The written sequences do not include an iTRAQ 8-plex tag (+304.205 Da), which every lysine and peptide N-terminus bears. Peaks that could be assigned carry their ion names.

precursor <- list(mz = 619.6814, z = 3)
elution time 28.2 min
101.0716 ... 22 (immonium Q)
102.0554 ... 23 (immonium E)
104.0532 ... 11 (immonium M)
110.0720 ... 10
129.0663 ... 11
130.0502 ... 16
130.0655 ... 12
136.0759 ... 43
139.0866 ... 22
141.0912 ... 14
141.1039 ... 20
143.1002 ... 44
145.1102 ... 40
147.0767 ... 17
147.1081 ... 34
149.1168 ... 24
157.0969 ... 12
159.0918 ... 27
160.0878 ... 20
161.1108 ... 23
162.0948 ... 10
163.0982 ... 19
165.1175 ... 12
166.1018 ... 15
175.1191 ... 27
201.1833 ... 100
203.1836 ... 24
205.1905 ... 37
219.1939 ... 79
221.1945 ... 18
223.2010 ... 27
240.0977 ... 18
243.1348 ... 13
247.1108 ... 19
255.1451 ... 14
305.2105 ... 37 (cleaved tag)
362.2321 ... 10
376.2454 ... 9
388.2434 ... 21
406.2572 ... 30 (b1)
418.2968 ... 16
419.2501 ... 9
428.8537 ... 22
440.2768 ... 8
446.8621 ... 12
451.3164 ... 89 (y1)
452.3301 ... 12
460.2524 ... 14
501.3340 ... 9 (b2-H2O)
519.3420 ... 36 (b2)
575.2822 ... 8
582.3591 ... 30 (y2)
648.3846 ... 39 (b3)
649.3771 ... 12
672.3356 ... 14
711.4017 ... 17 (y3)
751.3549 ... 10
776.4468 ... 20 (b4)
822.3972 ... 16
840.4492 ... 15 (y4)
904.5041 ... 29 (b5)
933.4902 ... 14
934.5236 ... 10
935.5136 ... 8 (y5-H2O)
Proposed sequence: TLEQQLEEMK (0.99)
Calculated monoisotopic mass: 1856.0175 Da; Explained intensity: 29%; Bond coverage: 9 of 9; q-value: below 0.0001; From protein: Myosin heavy chain 10 (A0A3Q1FYM5); Taxon: Acanthochromis polyacanthus

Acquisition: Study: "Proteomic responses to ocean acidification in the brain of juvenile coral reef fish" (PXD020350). Origin (species): Acanthochromis polyacanthus. Recorded for this sample: material: whole brain; time: juvenile, 5 weeks old; extract: protein, tryptic peptides, SCX fractionated; mixed channels: control and elevated CO2 (short-term, long-term, inter-generational) for sensitive and tolerant parental phenotypes. Proteins were proteolysed with trypsin. For these measurements the instrument was Q Exactive HF.